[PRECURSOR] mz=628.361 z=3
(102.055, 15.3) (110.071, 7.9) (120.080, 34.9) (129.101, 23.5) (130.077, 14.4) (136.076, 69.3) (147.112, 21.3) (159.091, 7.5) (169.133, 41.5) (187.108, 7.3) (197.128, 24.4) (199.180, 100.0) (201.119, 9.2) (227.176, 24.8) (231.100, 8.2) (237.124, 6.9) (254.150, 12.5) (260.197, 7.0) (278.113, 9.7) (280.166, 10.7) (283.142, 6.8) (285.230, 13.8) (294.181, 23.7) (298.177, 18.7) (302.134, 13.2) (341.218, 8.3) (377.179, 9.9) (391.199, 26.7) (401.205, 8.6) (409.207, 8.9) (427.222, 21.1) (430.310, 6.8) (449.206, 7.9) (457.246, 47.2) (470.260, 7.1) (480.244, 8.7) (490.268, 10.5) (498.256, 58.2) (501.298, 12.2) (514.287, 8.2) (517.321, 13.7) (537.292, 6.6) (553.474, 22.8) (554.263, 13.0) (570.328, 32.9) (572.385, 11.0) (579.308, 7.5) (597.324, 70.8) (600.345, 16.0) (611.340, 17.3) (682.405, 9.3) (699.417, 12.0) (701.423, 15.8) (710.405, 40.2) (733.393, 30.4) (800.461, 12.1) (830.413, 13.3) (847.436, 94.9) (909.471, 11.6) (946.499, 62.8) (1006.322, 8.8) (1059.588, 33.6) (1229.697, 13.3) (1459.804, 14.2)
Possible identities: {"LIPVTEAVLVNYIYFK picked at isotope +1": 0.90}
Molecular formula: C93H144N18O23
Calculated mass: 1881.0652 Da
Order not shown by the fragments: P3-E6, A7-V8
Peak identities:
  147.112 y1
  294.181 y2
  457.246 y3
  570.328 y4
  733.393 y5
  847.436 y6
  946.499 y7
  1059.588 y8
  1229.697 y10
  227.176 b2
  129.101 y1-H2O
  830.413 y6-NH3
  199.180 a2
  169.133 PV-CO internal
  197.128 PV internal
  231.100 TE internal
  278.113 NY internal
  280.166 PVT-H2O internal
  298.177 PVT internal
  302.134 TEA internal
  377.179 VNY internal
  391.199 NYI internal
  401.205 VTEA internal
  427.222 PVTE internal
  490.268 LVNY internal
  498.256 PVTEA internal
  554.263 NYIY internal
  597.324 PVTEAV internal
  102.055 imm. E
  120.080 imm. F
  136.076 imm. Y

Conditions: Proteins were digested with trypsin.